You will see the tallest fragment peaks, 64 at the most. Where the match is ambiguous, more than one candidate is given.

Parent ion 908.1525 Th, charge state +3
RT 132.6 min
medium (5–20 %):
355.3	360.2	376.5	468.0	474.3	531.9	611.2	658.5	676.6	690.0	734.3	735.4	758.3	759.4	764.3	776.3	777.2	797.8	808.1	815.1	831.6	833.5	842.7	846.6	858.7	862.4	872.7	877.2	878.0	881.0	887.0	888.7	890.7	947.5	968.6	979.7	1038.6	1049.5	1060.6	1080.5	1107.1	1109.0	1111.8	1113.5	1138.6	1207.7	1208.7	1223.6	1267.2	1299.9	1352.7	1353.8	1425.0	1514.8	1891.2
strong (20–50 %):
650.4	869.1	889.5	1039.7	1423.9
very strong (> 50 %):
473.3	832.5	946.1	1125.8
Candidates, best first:
  (+229.16)-AYGDVPEVYEAPQQ(+0.98)LPYVPK(+229.16) (tentative)
  (+229.16)-AYGDVPEVYEAPQ(+0.98)QLPYVPK(+229.16) (tentative)
Observed mass: 2721.436 Da
Marked peaks (best match):
| m/z | ion |
|---|---|
| 946.1 | y14++ or b15++ |
| 832.5 | y5 or b6 |
| 473.3 | y2 |
| 1125.8 | b18++ |
| 1423.9 | b11 |
| 889.5 | b14++ |
| 650.4 | y9++ |
| 735.4 | y4 or b5 |
| 1891.2 | y14 |
| 1299.9 | y9 |
| 1060.6 | b8 |
| 872.7 | y13-H2O++ |
| 376.5 | y1 |
| 1352.7 | b10 |
| 1425.0 | b11 isotope |
| 1353.8 | b10 isotope |
| 474.3 | y2 isotope |
| 1223.6 | b9 |

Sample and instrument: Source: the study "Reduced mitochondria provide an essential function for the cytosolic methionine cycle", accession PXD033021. Sample species: Paratrimastix pyriformis. Proteolysis: trypsin. Spectra were acquired by CID fragmentation; the instrument was Orbitrap Fusion. Fragments were measured at unit resolution, so match them within 0.5 m/z.